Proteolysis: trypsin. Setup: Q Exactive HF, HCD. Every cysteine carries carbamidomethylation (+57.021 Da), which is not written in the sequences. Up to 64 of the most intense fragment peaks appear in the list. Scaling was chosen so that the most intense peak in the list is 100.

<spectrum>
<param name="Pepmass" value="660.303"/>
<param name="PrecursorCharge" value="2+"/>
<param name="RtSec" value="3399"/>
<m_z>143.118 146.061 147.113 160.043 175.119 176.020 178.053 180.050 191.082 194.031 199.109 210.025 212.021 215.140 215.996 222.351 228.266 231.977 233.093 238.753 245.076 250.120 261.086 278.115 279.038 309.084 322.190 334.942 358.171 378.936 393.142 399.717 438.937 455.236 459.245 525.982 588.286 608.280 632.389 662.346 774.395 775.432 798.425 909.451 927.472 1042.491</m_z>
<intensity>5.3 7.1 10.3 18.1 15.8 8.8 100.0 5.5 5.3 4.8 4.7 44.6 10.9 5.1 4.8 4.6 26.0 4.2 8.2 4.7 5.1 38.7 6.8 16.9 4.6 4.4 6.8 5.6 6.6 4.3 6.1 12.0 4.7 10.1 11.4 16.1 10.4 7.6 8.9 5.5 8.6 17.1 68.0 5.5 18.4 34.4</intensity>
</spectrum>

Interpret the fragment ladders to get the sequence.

At charge 2+, a precursor m/z of 660.303 gives a neutral mass of 1318.591 Da.

Reading from the C-terminal end, the y series starts at water plus a proton (19.018):
y1 175.119: +156.101 = R
y2 322.190: +147.071 = F
y3 459.245: +137.055 = H
y4 588.286: +129.041 = E
y6 798.425: +210.139 = a mass that would fit L/I + P
y7 927.472: +129.047 = E
y8 1042.491: +115.019 = D
Remaining mass between the last y ion and MH+: 277.11 = a mass that would fit N + Y

b ions, from the N-terminus, starting at a proton (1.007):
b2 278.115: +277.108 = a mass that would fit N + Y
b3 393.142: +115.027 = D

Reading, N- to C-terminus: [277.108]DE[210.139]EHFR (unresolved stretches are given as masses).

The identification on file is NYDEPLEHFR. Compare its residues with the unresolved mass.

277.108: NY, 277.106 by calculation
210.139: PL, 210.137 by calculation
The whole peptide comes to 1318.594 Da, against 1318.591 measured.

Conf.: 99%
Identified fragments: 175.119 y1 | 245.076 internal-DE | 250.120 a2 | 261.086 b2-NH3 | 278.115 b2 | 322.190 y2 | 393.142 b3 | 399.717 y6^2 | 455.236 y7-H2O^2 | 459.245 y3 | 588.286 y4 | 798.425 y6 | 909.451 y7-H2O | 927.472 y7 | 1042.491 y8